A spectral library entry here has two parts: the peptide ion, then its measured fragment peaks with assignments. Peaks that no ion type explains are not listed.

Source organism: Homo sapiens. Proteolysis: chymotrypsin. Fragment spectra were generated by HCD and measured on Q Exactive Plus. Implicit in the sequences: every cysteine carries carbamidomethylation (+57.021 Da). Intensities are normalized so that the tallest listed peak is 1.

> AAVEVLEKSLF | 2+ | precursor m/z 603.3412
102.0550 0.065 imm E
115.0867 0.397 a2
120.0808 0.929 imm F
143.0813 0.701 b2
143.1178 0.133 int AV-CO
166.0860 1.000 y1
171.1121 0.163 int AV
173.1279 0.111 int SL-CO
183.1124 0.076 int SL-H2O
201.1230 0.586 int SL
213.1591 0.074 int VL
229.1178 0.964 int VE
240.1337 0.435 int EK-H2O
242.1493 0.764 b3
243.1331 0.112 int LE
258.1448 0.222 int EK
279.1692 0.152 y2
300.1560 0.136 int AVE
324.1894 0.072 int EVL-H2O
328.1856 0.201 int VEV
329.2189 0.060 int KSL
342.2022 0.166 int EVL
343.1980 0.164 a4
345.1756 0.065 int EKS
371.1915 0.652 b4
371.2300 0.135 int LEK
399.2245 0.102 int AVEV
458.2611 0.243 int LEKS
471.2433 0.146 int EVLE
494.2960 0.500 y4
583.3434 0.146 b6
605.3283 0.082 y5-H2O
623.3378 0.389 y5
712.3845 0.177 b7
736.4239 0.556 y6
835.4892 0.471 y7
909.5013 0.405 b9-H2O
927.5137 0.375 b9
946.5187 0.132 y8-H2O
964.5285 0.292 y8
1022.5853 0.160 b10-H2O
Confidence in the match: 0.99